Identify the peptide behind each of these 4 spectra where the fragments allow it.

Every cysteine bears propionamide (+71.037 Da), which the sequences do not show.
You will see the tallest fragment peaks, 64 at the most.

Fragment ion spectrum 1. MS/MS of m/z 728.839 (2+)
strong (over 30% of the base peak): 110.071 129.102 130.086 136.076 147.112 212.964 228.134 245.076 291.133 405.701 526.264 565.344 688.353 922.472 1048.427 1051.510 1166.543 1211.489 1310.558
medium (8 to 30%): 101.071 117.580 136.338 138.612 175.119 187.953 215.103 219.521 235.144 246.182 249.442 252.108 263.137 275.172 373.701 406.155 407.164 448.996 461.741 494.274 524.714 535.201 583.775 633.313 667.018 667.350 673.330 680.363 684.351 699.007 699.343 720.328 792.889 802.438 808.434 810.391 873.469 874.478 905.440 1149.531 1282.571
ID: (fo)-YVDENQDRYVK, 80%; or anything else, 20%
Assignments:
147.11: y1
246.18: y2
565.34: y4
680.36: y5
808.43: y6
922.47: y7
461.74: y7^2
1051.51: y8
526.26: y8^2
1166.54: y9
583.78: y9^2
633.31: y10^2
291.13: b2
406.16: b3
535.20: b4
1048.43: b8
524.71: b8^2
1211.49: b9
1310.56: b10
129.10: y1-18
130.09: y1-17
905.44: y7-17
1149.53: y9-17
263.14: a2
1282.57: a10
720.33: p-17^2
215.10: internal VD
245.08: internal DE
101.07: imm. Q
136.08: imm. Y

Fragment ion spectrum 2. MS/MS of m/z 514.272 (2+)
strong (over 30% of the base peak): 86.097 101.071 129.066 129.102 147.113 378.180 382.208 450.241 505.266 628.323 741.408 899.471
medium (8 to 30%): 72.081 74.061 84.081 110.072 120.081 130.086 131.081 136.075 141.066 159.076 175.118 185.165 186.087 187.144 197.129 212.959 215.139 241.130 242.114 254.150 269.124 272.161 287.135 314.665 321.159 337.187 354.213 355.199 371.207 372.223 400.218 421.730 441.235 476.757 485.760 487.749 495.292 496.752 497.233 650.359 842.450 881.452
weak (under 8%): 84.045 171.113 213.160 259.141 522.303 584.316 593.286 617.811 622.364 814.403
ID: GAGTLLHGCK, 99%
Chemical formula: C43H74N14O13S
Intensity explained: 83%
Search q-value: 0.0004
Protein's organism: Bos taurus
Assignments:
147.11: y1
321.16: y2
378.18: y3
628.32: y5
314.67: y5^2
741.41: y6
371.21: y6^2
842.45: y7
421.73: y7^2
899.47: y8
450.24: y8^2
485.76: y9^2
129.07: b2
186.09: b3
287.14: b4
400.22: b5
650.36: b7
129.10: y1-18
130.09: y1-17
441.24: y8-18^2
476.76: y9-18^2
269.12: b4-18
382.21: b5-18
495.29: b6-18
101.07: a2
259.14: a4
372.22: a5
622.36: a7
505.27: p-18^2
131.08: internal GT-28
141.07: internal GT-18
159.08: internal GT
187.14: internal TL-28
197.13: internal TL-18
215.14: internal TL
254.15: internal GTL-18
272.16: internal GTL
74.06: imm. T
84.08: imm. K-17
86.10: imm. L/I
110.07: imm. H

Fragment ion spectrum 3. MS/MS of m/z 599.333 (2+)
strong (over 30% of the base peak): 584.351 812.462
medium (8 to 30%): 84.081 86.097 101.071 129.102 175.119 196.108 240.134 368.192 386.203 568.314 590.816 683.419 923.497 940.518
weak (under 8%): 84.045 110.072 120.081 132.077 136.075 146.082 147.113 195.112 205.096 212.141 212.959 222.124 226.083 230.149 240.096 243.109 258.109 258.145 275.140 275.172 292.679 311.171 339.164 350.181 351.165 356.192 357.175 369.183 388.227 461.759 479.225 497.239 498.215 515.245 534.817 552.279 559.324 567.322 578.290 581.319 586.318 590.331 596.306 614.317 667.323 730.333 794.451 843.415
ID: (fo)-TKQEVPVNVR, 90%
Chemical formula: C51H88N16O17
Intensity explained: 69%
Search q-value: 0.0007
Protein's organism: Bos taurus
Assignments:
175.12: y1
388.23: y3
584.35: y5
292.68: y5^2
683.42: y6
812.46: y7
940.52: y8
534.82: y9^2
258.15: b2
386.20: b3
515.25: b4
614.32: b5
567.32: y5-17
794.45: y7-18
923.50: y8-17
461.76: y8-18^2
240.13: b2-18
368.19: b3-18
497.24: b4-18
498.22: b4-17
596.31: b5-18
230.15: a2
586.32: a5
590.33: p-18^2
590.82: p-17^2
240.10: internal QE-18
258.11: internal QE
311.17: internal PVN
339.16: internal QEV-18
357.18: internal QEV
84.05: imm. E-18
84.08: imm. K-17
101.07: imm. Q

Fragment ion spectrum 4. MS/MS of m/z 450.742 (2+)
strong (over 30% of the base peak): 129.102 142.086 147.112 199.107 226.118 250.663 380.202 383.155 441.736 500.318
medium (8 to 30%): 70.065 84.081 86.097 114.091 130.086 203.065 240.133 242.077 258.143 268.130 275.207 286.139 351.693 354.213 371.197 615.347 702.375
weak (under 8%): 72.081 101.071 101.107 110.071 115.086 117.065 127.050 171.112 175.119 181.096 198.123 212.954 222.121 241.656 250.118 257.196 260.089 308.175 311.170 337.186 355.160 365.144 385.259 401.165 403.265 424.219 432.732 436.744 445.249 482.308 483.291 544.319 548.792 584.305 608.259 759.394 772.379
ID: (fo)-LGSDPQKK, 90%
Chemical formula: C38H65N11O14
Intensity explained: 87%
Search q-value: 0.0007
Protein's organism: Bos taurus
Assignments:
147.11: y1
275.21: y2
403.27: y3
500.32: y4
250.66: y4^2
615.35: y5
308.18: y5^2
702.38: y6
351.69: y6^2
759.39: y7
380.20: y7^2
142.09: b1
199.11: b2
286.14: b3
401.17: b4
129.10: y1-18
130.09: y1-17
257.20: y2-18
482.31: y4-18
483.29: y4-17
371.20: y7-18^2
181.10: b2-18
268.13: b3-18
383.16: b4-18
114.09: a1
171.11: a2
258.14: a3
441.74: p-18^2
198.12: internal PQ-28
203.07: internal SD
226.12: internal PQ
242.08: internal GSD-18
260.09: internal GSD
354.21: internal PQK
70.07: imm. P
84.08: imm. K-17
86.10: imm. L/I
101.07: imm. Q
101.11: imm. K

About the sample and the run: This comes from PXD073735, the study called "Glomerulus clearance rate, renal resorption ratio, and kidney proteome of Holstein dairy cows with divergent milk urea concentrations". Source species: Bos taurus. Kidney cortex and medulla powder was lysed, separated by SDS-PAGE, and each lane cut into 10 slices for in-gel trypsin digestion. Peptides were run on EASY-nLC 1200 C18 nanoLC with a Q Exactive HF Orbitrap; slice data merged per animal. Conditions of this sample: strain: German Holstein; material: kidney cortex and medulla; medium: total mixed ration, 15% crude protein. Enzymatic digestion was performed using trypsin. Instrument | Q Exactive HF.